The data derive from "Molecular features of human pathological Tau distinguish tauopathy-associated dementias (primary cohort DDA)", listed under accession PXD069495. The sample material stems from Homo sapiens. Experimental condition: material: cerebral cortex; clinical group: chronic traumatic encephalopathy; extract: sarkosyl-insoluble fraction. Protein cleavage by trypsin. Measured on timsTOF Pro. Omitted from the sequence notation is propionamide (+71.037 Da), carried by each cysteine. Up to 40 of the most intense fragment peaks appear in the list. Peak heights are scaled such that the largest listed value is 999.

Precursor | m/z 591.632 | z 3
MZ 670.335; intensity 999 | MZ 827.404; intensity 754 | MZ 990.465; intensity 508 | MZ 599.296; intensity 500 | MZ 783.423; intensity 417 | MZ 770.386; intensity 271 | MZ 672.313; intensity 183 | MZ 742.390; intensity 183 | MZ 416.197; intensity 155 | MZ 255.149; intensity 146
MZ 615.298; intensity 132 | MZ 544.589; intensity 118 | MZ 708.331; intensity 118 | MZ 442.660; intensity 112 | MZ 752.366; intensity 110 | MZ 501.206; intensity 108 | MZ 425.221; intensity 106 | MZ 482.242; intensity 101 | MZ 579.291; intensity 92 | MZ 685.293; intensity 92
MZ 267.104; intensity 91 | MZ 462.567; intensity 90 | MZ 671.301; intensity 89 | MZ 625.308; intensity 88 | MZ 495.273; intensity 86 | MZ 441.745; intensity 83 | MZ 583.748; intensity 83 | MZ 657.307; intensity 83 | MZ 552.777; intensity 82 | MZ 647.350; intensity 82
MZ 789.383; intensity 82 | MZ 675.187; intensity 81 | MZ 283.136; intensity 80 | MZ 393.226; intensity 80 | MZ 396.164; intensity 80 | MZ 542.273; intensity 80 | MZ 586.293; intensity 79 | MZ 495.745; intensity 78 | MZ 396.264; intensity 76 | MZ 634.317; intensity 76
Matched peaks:
255.149,y_2
396.164,b_3-H2O
416.197,internal-LAGC
495.745,b_9^2+
501.206,b_4
542.273,y_4
599.296,y_5
670.335,y_6
742.390,a_7
752.366,b_7-H2O
770.386,b_7
783.423,y_7
827.404,b_8
990.465,b_9
Candidate: FEHSLGVGYLAGCLVH 0.99
Elemental formula: C81H121N21O22S; Theoretical neutral mass: 1771.8716 Da; Matched intensity: 64%; Bond coverage: 8 of 15; Protein match: Deoxynucleoside triphosphate triphosphohydrolase SAMHD1 (SAMHD1, Q9Y3Z3); Cleavage: one end was not made by the enzyme